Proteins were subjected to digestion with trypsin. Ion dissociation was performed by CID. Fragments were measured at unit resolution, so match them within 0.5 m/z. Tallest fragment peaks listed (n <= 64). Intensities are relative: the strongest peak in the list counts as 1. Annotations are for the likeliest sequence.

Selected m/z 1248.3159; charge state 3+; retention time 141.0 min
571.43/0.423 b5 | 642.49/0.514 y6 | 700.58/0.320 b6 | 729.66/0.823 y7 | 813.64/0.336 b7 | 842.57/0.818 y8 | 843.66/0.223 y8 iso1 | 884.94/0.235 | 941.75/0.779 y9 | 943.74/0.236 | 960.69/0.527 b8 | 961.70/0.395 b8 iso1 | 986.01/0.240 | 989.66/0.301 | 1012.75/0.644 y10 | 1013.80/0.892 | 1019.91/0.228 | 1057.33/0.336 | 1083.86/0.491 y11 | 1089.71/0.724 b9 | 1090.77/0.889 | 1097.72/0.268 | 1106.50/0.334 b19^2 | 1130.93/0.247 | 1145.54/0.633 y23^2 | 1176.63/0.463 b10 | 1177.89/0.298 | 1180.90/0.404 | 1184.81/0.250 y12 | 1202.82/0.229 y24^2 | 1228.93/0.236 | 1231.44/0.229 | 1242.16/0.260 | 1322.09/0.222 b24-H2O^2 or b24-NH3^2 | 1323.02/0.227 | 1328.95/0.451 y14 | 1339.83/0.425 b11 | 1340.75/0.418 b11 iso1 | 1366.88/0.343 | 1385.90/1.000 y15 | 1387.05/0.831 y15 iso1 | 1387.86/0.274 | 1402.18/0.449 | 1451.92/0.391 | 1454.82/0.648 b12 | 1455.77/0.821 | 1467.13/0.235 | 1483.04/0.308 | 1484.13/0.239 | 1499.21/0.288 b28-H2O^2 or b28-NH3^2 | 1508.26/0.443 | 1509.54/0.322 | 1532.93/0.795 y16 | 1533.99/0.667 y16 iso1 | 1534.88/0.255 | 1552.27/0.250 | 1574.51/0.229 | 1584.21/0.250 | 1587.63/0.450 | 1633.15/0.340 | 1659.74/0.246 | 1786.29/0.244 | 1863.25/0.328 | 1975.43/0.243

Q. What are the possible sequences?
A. RVSIDELFESYDKGELTEVFGSGTAAVISPVGTLR
Reliability: 99%

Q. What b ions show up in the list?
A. b5, b6, b7, b8, b9, b10, b11, b12 and b19.